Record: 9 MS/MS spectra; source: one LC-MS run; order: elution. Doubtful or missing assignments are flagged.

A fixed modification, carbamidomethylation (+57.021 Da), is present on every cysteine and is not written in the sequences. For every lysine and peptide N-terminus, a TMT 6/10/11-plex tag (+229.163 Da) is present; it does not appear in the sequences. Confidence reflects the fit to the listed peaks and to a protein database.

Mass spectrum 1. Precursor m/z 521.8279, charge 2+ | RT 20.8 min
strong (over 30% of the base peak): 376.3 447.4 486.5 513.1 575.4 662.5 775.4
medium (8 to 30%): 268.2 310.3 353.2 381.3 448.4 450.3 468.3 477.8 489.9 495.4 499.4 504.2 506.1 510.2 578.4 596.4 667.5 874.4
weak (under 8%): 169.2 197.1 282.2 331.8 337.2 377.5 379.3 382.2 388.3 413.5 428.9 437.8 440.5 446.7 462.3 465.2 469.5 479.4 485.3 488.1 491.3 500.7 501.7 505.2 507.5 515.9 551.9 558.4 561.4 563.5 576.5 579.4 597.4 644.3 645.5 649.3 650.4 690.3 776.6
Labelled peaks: none made
Sequence: no reliable match

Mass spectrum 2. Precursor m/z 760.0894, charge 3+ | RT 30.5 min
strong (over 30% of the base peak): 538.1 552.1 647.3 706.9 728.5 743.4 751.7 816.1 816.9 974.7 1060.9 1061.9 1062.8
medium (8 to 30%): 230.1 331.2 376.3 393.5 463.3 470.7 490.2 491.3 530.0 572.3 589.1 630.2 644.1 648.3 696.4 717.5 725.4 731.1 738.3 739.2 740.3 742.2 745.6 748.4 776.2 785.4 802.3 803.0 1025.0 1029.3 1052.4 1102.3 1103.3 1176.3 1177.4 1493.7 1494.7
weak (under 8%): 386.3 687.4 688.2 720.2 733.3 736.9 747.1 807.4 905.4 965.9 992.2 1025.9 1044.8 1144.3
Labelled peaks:
376.3,y(1) +K
463.3,y(2) +S
647.3,y(4) +PS
776.2,y(5) +E
905.4,y(6) +E
589.1,y(9)++ +PSS
1493.7,y(12) +PGY
974.7,y(14)++ +PK
331.2,b(1) +T
785.4,b(3) +PK
393.5,b(3)++
470.7,b(5)++ +PG
552.1,b(6)++ +Y
644.1,b(8)++ +PS
687.4,b(9)++ +S
751.7,b(10)++ +E
816.9,b(11)++ +E
630.2,y(4)-NH3
807.4,b(11)-H2O++
648.3,y(4) M+1
1494.7,y(12) M+1
Sequence: TPKPGYPSSEEPSSK
Certainty: almost certain

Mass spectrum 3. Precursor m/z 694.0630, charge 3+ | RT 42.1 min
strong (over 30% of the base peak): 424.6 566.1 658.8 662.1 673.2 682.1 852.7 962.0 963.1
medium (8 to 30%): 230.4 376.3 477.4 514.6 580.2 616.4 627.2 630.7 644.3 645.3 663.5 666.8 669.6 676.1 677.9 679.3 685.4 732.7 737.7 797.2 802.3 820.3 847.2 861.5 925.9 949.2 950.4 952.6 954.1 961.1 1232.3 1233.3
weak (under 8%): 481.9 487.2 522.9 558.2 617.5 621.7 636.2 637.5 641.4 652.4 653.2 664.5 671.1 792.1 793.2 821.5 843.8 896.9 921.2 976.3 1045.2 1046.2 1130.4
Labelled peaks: none made
Sequence: unknown

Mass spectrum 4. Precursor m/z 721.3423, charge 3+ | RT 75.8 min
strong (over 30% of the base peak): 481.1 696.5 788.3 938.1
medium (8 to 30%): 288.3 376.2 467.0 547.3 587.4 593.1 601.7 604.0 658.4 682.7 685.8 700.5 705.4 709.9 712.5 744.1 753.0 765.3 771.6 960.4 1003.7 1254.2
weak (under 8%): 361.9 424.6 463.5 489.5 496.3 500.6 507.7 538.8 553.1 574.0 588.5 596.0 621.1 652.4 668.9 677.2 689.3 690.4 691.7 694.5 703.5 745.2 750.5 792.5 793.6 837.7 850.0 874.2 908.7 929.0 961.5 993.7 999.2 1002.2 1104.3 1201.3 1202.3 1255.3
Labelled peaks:
288.3,y(2) +LR
587.4,y(5) +PSD
658.4,y(6) +A
771.6,y(7) +L
908.7,y(8) +H
696.5,b(9)++
753.0,b(10)++ +L
788.3,b(11)++ +A
938.1,b(14)++ +PSD
700.5,y(12)-H2O++
744.1,b(10)-H2O++
929.0,b(14)-H2O++
Sequence: EAWEECGYHLAPSDLR
Certainty: highly likely

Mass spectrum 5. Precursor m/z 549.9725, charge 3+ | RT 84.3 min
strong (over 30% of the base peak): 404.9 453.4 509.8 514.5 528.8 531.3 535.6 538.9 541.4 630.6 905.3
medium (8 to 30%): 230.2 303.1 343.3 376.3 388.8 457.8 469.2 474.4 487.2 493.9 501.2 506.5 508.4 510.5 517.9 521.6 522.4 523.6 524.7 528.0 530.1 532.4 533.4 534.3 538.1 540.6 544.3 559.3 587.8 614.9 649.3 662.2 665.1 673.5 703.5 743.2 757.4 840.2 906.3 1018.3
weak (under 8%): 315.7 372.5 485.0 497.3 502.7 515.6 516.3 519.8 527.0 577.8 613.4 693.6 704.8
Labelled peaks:
905.3,y(7)
453.4,y(7)++
587.8,y(9)++ +RI
743.2,b(4)
693.6,b(9)++
509.8,y(8)++ or b(6)++
1018.3,b(6) or y(8)
906.3,y(7) M+1
Sequence: M(ox)PRICDLRVSR
Certainty: about even

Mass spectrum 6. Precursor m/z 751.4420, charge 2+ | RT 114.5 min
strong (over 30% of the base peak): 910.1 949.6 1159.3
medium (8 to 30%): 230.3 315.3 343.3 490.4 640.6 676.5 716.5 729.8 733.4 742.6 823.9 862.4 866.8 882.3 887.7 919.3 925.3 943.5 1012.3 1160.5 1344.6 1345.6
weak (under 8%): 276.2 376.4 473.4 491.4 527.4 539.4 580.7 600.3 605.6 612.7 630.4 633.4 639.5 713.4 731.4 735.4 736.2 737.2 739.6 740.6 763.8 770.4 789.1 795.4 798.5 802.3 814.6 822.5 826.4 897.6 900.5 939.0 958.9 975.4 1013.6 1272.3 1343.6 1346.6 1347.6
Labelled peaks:
376.4,y(1) +K
490.4,y(2) +N
676.5,y(4) +AD
862.4,y(5) +W
975.4,y(6) +L
1159.3,y(8) +PS
343.3,b(1) +L
527.4,b(3) +PS
640.6,b(4) +L
826.4,b(5) +W
897.6,b(6) +A
473.4,y(2)-NH3
315.3,a(1)
798.5,a(5)
742.6,parent-H2O++
491.4,y(2) M+1
1160.5,y(8) M+1
Sequence: LPSLWADNK
Certainty: almost certain

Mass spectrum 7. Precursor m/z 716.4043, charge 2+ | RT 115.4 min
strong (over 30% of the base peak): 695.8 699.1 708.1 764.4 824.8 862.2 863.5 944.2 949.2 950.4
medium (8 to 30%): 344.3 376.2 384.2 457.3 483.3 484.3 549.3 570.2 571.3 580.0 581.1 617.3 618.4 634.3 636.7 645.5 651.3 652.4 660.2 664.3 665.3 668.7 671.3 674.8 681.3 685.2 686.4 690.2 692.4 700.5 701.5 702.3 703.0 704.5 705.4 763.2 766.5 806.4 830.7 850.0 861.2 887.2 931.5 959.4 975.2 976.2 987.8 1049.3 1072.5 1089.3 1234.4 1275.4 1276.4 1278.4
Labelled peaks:
571.3,y(5)
862.2,y(7) +CM
344.3,b(1) +N
457.3,b(2) +I
570.2,b(3) +L
Sequence: NILCMPIVSR
Certainty: about even
Alternatives: NILDNCPK - less likely

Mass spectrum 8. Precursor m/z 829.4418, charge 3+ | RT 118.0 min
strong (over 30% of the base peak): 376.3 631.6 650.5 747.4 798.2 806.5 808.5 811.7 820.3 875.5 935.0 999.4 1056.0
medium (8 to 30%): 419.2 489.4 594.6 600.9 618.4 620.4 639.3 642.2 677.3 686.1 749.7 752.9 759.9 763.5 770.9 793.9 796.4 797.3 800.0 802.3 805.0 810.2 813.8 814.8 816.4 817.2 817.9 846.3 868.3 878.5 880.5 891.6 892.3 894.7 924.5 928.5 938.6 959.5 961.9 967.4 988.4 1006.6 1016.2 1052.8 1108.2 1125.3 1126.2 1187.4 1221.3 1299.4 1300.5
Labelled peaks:
376.3,y(1) +K
489.4,y(2) +L
618.4,y(3) +E
747.4,y(4) +E
875.5,y(5) +Q
594.6,y(8)++ +AQL
928.5,y(14)++
600.9,b(9)++
650.5,b(10)++ +V
686.1,b(11)++ +A
806.5,b(13)++ +QL
935.0,b(15)++ +QE
999.4,b(16)++ +E
1056.0,b(17)++ +L
Sequence: NSSLPDENNVAQLQEELK
Certainty: highly likely

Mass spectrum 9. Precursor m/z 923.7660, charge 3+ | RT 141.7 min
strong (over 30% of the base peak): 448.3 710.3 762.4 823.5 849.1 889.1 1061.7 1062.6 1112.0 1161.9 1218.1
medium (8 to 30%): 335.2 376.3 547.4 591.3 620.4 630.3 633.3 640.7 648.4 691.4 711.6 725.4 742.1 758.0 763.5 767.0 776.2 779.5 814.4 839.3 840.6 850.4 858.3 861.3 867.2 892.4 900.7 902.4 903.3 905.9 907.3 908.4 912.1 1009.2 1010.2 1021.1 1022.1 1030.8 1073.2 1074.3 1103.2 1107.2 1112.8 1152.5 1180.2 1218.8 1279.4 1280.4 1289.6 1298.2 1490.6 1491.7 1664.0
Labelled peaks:
335.2,y(2) +CR
448.3,y(3) +L
547.4,y(4) +V
710.3,y(5) +Y
839.3,y(6) +E
1490.6,y(12)
823.5,y(14)++ +GV
620.4,b(4)
691.4,b(5) +A
762.4,b(6) +A
640.7,b(12)++
849.1,b(16)++
1112.0,b(20)++
1161.9,b(21)++ +V
1218.1,b(22)++ +L
1298.2,b(23)++ +C
908.4,y(7)-H2O
1103.2,b(20)-H2O++
1030.8,b(19)++ or y(19)-H2O++
1152.5,b(21)-H2O++ or a(11)
763.5,b(6) M+1
1491.7,y(12) M+1
Sequence: GFSVAASCGGGVDSSQFSEYVLCR
Certainty: almost certain

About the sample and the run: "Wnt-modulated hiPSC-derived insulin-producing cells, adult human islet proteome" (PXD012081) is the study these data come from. Species: Homo sapiens. The sample: run type: fraction series; material: hiPSC-derived pancreatic endocrine cells and adult pancreatic islets (mixed in TMT pool); extract: basic pH reversed-phase peptide fraction. The proteins were cleaved with trypsin. Instrument used: Orbitrap Fusion. Fragmentation used: CID. MS2 resolution: low (0.5 m/z tolerance).